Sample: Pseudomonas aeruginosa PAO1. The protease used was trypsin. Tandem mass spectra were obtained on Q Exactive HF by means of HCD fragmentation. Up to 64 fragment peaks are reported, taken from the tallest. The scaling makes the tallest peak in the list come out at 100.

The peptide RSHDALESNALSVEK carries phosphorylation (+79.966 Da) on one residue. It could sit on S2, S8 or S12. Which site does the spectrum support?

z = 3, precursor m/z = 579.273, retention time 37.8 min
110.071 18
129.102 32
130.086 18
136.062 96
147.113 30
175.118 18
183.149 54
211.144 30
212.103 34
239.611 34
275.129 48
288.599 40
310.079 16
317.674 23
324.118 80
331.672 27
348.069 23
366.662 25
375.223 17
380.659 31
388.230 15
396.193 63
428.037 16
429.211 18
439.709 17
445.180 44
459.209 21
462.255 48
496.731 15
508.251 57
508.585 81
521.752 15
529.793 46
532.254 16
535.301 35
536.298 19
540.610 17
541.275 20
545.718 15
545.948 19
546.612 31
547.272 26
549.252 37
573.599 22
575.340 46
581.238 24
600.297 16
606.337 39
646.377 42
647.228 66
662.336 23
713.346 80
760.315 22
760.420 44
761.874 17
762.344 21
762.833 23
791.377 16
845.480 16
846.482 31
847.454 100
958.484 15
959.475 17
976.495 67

S2 fits b5^2 at 324.118, y8 at 847.454 and y9 at 976.495; the alternative, S8, fails to. Checked against b5^2 at 324.118, y8 at 847.454 and y9 at 976.495: S2 fits, no fit for S12. The modification sits at S2, so the peptide is RS(ph)HDALESNALSVEK.

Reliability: very high, 99%
Annotation: 847.454 (y8), 324.118 (b5^2), 976.495 (y9), 647.228 (b5), 396.193 (b7-H3PO4^2), 462.255 (y4), 275.129 (b5-H3PO4^2), 575.340 (y5), 445.180 (b7^2), 760.420 (y7), 646.377 (y6), 288.599 (b4^2), 549.252 (b5-H3PO4), 239.611 (b4-H3PO4^2), 129.102 (y1-H2O), 546.612 (prec-H3PO4^3), 380.659 (b6^2), 147.113 (y1), 331.672 (b6-H3PO4^2), 581.238 (b10^2), 662.336 (b6-H3PO4), 573.599 (prec-NH3^3), 760.315 (b6), 130.086 (y1-NH3), 110.071 (imm. H), 959.475 (y9-NH3), 439.709 (b8-H3PO4^2), 375.223 (y3), 532.254 (b10-H3PO4^2), 791.377 (b7-H3PO4), 958.484 (y9-H2O), 496.731 (b9-H3PO4^2), 545.718 (b9^2)